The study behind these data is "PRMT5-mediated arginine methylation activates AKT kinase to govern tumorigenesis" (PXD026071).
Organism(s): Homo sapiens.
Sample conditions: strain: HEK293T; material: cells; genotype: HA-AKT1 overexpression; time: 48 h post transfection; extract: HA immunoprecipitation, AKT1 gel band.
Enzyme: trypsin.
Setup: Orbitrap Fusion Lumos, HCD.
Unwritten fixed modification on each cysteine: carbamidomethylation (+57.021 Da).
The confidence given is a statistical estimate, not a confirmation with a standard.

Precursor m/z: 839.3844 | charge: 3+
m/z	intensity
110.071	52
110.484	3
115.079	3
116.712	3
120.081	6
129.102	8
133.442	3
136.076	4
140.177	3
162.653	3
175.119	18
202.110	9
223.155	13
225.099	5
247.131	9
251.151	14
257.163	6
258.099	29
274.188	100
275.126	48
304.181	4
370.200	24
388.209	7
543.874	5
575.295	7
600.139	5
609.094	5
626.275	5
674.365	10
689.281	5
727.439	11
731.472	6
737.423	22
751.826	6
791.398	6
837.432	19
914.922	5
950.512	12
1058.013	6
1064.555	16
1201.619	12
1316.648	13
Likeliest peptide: HHLATCSM[Oxidation]M[Oxidation]VDHNIYVWDVR
Confidence: 0.99
Mods: oxidation on M8 and oxidation on M9 | Mass error: +4.7 ppm | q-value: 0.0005 | From protein: GATOR2 complex protein WDR24 (WDR24, Q96S15) | Location: 265-284 | Order taken from the database: A4-V10, W17-D18
Peak labels: 110.071 [Imm-H], 136.076 [Imm-Y], 175.119 [y1], 223.155 [int(HL-CO)], 247.131 [a2], 251.151 [int(HL)], 257.163 [y2-NH3], 274.188 [y2], 275.126 [b2], 370.200 [b3-H2O], 388.209 [b3], 575.295 [y4], 674.365 [y5], 837.432 [y6], 950.512 [y7], 1064.555 [y8], 1201.619 [y9], 1316.648 [y10]